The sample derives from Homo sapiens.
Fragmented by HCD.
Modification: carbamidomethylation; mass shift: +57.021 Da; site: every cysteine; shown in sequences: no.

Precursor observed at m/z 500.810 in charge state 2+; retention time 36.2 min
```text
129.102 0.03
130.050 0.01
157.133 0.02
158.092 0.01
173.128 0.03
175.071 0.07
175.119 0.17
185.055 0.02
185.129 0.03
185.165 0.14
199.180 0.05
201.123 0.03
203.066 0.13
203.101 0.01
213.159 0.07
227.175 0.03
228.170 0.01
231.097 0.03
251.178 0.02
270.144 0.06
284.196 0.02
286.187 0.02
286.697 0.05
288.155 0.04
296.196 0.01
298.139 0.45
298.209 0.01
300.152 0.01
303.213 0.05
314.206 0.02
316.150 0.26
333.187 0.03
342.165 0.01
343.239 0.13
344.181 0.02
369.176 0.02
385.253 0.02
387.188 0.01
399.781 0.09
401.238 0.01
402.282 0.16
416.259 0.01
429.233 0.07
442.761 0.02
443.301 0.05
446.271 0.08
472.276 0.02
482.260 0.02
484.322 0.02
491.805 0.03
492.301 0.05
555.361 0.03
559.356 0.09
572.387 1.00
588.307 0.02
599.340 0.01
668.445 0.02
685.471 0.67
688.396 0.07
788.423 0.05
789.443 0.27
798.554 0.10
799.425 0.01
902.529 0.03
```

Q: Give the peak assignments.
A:
  157.13 int. LA-CO
  158.09 y1-NH3
  173.13 int. SL-CO
  175.07 a2
  175.12 y1
  185.06 b2-H2O
  185.13 int. LA
  199.18 int. LL-CO
  201.12 int. SL
  203.07 b2
  227.18 int. LL
  228.17 int. VK
  251.18 y4^2
  284.20 int. LAV
  286.19 y2-NH3
  286.70 y5^2
  288.16 a3
  296.20 int. SLL-H2O
  298.14 b3-H2O
  303.21 y2
  314.21 int. SLL
  316.15 b3
  343.24 y6^2
  385.25 y3-NH3
  399.78 y7^2
  401.24 a4
  402.28 y3
  429.23 b4
  443.30 y8^2
  482.26 b5-H2O
  484.32 y4-NH3
  491.81 precursor-H2O^2
  492.30 precursor-NH3^2
  555.36 y5-NH3
  572.39 y5
  599.34 b6
  668.45 y6-NH3
  685.47 y6
  798.55 y7

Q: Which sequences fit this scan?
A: DSLLAVVKR
Assignment confidence: near certain, 99%
Competing matches: n/a

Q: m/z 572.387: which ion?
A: The annotation at m/z 572.387 is y5, which stands for the last 5 residues (AVVKR), charge 1+.